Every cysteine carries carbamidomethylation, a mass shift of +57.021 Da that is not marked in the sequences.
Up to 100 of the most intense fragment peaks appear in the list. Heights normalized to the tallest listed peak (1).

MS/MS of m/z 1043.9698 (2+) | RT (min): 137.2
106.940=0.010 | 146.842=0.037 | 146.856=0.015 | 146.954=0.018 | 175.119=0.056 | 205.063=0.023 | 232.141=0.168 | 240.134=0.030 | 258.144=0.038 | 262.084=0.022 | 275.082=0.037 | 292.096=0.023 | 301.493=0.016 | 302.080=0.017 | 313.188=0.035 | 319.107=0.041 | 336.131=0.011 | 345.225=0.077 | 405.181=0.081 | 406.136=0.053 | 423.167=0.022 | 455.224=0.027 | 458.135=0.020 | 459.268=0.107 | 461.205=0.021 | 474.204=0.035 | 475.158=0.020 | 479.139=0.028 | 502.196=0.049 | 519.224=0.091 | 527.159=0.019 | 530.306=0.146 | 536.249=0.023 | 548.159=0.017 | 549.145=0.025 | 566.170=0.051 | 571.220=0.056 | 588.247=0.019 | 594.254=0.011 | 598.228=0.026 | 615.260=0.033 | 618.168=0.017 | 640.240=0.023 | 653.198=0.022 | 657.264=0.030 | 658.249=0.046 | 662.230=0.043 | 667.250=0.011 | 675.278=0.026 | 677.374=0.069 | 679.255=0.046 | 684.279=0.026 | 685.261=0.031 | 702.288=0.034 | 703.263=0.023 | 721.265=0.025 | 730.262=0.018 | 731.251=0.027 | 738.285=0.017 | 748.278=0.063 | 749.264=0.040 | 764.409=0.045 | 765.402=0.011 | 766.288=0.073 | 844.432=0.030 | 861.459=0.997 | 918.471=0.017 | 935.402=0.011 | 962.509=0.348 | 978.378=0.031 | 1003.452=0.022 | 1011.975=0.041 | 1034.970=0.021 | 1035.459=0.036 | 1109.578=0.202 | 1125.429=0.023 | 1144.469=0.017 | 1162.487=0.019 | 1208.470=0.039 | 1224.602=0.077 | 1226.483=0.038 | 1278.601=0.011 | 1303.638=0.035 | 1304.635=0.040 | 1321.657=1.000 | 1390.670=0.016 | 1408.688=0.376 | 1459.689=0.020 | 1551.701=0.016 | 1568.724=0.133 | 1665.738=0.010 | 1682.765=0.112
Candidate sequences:
1) LSGM[Oxidation]NCSPDFTPSFANLGR (near certain, 99%)
PTMs: oxidation on M4
Formula: C88H135N25O30S2
Share of listed intensity explained: 83%
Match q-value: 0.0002
Source protein: Eukaryotic translation initiation factor 4 gamma 1 (EIF4G1, A0A8V0Z8Y0)
Neutral mass: 2085.925 Da
Order not fixed by the main ion series: L1-G3
Peaks accounted for:
- y1, 175.119
- y2, 232.141
- y3, 345.225
- y4, 459.268
- y5, 530.306
- y6, 677.374
- y7, 764.409
- y8, 861.459
- y9, 962.509
- y10, 1109.578
- y11, 1224.602
- y12, 1321.657
- y13, 1408.688
- y14, 1568.724
- y15, 1682.765
- b3, 258.144
- b4, 405.181
- b5, 519.224
- b6, 679.255
- b7, 766.288
- b10, 1125.429
- b11, 1226.483
- y8-NH3, 844.432
- y12-H2O, 1303.638
- y12-NH3, 1304.635
- y13-H2O, 1390.670
- y14-NH3, 1551.701
- y15-NH3, 1665.738
- y17-NH3++, 935.402
- b3-H2O, 240.134
- b5-CH4SO, 455.224
- b5-NH3, 502.196
- b6-CH4SO, 615.260
- b6-NH3, 662.230
- b7-CH4SO, 702.288
- b7-H2O, 748.278
- b7-NH3, 749.264
- b11-CH4SO, 1162.487
- b11-H2O, 1208.470
- parent-CH4SO++, 1011.975
- parent-H2O++, 1034.970
- parent-NH3++, 1035.459
- int. GM[Oxidation], 205.063
- int. M[Oxidation]N, 262.084
- int. NC, 275.082
- int. SGM[Oxidation], 292.096
- int. GM[Oxidation]N, 319.107
- int. PDFT, 461.205
- int. GM[Oxidation]NC, 479.139

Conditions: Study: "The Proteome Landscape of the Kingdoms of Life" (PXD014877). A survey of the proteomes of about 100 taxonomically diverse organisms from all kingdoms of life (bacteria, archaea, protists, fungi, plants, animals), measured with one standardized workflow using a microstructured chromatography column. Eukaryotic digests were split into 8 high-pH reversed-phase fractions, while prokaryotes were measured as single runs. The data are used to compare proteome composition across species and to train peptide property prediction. Conditions of this sample: organism: Gallus gallus; fraction: high-pH fraction 7. The digest was prepared with trypsin. Note that the data were acquired on Q Exactive with HCD fragmentation.